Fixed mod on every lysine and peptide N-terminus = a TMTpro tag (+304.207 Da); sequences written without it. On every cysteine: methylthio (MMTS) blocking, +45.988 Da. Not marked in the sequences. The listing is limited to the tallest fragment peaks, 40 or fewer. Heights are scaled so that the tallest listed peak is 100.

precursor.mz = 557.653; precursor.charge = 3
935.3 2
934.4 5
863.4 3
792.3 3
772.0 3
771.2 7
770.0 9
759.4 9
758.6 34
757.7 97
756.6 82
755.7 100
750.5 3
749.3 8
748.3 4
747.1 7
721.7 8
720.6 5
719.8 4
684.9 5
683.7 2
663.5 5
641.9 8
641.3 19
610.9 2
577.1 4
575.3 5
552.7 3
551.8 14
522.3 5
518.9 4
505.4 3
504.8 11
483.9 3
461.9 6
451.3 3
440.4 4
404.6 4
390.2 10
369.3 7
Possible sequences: {"KAASWESQR": 0.90}
PTMs: only the fixed ones
Monoisotopic mass: 1669.9397 Da
Backbone bonds with an ion: 8 of 8
Protein match: Transcription termination factor 1 (TTF1, Q15361)
Neutral mass: 1669.937 Da
Order not fixed by the main ion series: none
Annotation:
935.3 2 y8 isotope
934.4 5 y8
863.4 3 y7
792.3 3 y6
772.0 3 none
771.2 7 none
770.0 9 none
759.4 9 none
758.6 34 none
757.7 97 none
756.6 82 none
755.7 100 none
750.5 3 none
749.3 8 b8(2+)
748.3 4 none
747.1 7 none
721.7 8 none
720.6 5 none
719.8 4 none
684.9 5 b7(2+)
683.7 2 none
663.5 5 none
641.9 8 none
641.3 19 b6(2+)
610.9 2 none
577.1 4 b5(2+)
575.3 5 none
552.7 3 none
551.8 14 p-18(3+)
522.3 5 none
518.9 4 none
505.4 3 none
504.8 11 none
483.9 3 b4(2+)
461.9 6 none
451.3 3 none
440.4 4 none
404.6 4 none
390.2 10 y3
369.3 7 none

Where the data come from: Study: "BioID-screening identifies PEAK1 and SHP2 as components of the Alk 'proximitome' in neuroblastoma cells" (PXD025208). The analysed material came from Homo sapiens. Sample conditions: strain: neuroblastoma cell line expressing inducible ALK-BirA*; material: cells; extract: streptavidin pull-down of biotinylated proteins. Proteins were cut into peptides with trypsin. Which instrument and fragmentation? Orbitrap Fusion Lumos and CID. Fragment masses are of low resolution, good to about 0.5 m/z.